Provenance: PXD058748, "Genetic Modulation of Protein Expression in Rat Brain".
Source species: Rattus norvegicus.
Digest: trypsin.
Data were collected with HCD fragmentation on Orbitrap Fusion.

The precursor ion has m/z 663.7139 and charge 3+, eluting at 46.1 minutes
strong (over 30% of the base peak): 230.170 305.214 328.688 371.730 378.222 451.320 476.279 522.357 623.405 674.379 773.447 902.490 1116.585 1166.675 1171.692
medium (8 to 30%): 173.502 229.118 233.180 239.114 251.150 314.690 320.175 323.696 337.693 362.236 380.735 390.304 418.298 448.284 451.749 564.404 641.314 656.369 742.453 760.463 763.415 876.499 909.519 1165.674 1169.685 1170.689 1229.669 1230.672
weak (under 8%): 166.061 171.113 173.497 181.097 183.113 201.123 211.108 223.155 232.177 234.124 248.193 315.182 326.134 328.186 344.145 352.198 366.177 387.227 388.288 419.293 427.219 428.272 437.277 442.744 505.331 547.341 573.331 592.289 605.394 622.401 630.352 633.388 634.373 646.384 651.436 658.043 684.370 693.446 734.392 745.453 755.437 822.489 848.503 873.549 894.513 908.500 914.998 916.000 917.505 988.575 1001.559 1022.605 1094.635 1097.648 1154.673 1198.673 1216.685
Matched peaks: 451.320 y1 | 522.357 y2 | 623.405 y3 | 760.463 y4 | 380.735 y4^2 | 873.549 y5 | 437.277 y5^2 | 988.575 y6 | 1216.685 y8 | 362.236 b1 | 476.279 b2 | 573.331 b3 | 674.379 b4 | 773.447 b5 | 902.490 b6 | 1001.559 b7 | 1116.585 b8 | 1229.669 b9 | 734.392 b11^2 | 505.331 y2-NH3 | 605.394 y3-H2O | 742.453 y4-H2O | 371.730 y4-H2O^2 | 428.272 y5-H2O^2 | 1198.673 y8-H2O | 656.369 b4-H2O | 755.437 b5-H2O | 448.284 a2 | 646.384 a4 | 745.453 a5 | 658.043 parent-NH3^3 | 183.113 int(TV-H2O) | 201.123 int(TV) | 211.108 int(VE-H2O) | 223.155 int(LH-CO) | 229.118 int(VE) | 239.114 int(HT) | 251.150 int(LH) | 326.134 int(EVD-H2O) | 328.186 int(VEV) | 344.145 int(EVD) | 352.198 int(LHT) | 366.177 int(DLH) | 427.219 int(PTVE) | 641.314 int(PTVEVD) | 305.214 tag ion | 1230.672 b9+i
Interpretation: (+304.21)-GNPTVEVDLHTAK(+304.21) 99%
Modified residues: a TMTpro tag on the N-terminus and a TMTpro tag on K13 | Theoretical neutral mass: 1988.1188 Da | Residues the ladder does not order: none